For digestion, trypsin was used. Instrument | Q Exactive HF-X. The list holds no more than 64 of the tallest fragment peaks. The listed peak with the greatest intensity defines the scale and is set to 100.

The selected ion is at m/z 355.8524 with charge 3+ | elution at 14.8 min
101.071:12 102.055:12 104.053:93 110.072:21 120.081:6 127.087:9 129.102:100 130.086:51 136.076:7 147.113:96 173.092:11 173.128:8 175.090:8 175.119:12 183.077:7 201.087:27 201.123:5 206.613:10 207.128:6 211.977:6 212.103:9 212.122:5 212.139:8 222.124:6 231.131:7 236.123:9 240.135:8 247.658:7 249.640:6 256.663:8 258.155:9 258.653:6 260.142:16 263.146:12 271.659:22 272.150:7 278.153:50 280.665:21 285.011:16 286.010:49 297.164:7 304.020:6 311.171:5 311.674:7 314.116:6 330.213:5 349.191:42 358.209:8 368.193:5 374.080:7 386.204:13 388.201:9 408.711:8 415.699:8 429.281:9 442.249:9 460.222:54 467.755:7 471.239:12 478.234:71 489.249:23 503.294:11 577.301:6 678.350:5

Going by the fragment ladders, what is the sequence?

The precursor, m/z 355.8524 with charge state 3+, has neutral mass 1064.535 Da.

Take water plus a proton (19.018) as the start and read the y series from the C-terminus:
y1 147.113: +128.095 = K
y2 278.153: +131.040 = M
y3 349.191: +71.038 = A
y4 478.234: +129.043 = E
y5 577.301: +99.067 = V
y6 678.350: +101.049 = T
From the end of the y ladder to the whole peptide (MH+): 387.19 = an unresolved gap

b ions in order from the N-terminus, measured from a proton (1.007):
b2 260.142: +259.135 = a gap (could be K + M, in either order)
b3 388.201: +128.059 = Q
b4 489.249: +101.048 = T

That gives [gap 259.135]QTVEAMK; these steps do not settle the rest.

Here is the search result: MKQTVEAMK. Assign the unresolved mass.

259.135: MK, 259.135 by calculation
Its calculated mass is 1064.536 Da, and the precursor gives 1064.535.

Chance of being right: 99%
Annotated peaks: {"147.113": "y1", "278.153": "y2", "349.191": "y3", "478.234": "y4", "577.301": "y5", "678.350": "y6", "467.755": "y8 2+", "260.142": "b2", "388.201": "b3", "489.249": "b4", "460.222": "b8 2+", "129.102": "y1-H2O", "130.086": "y1-NH3", "471.239": "b4-H2O", "236.123": "b4-H2O 2+", "173.092": "internal EA-CO", "173.128": "internal TV-CO", "183.077": "internal EA-H2O", "201.087": "internal EA", "201.123": "internal TV", "358.209": "internal KQT", "101.071": "imm(Q)", "102.055": "imm(E)", "104.053": "imm(M)"}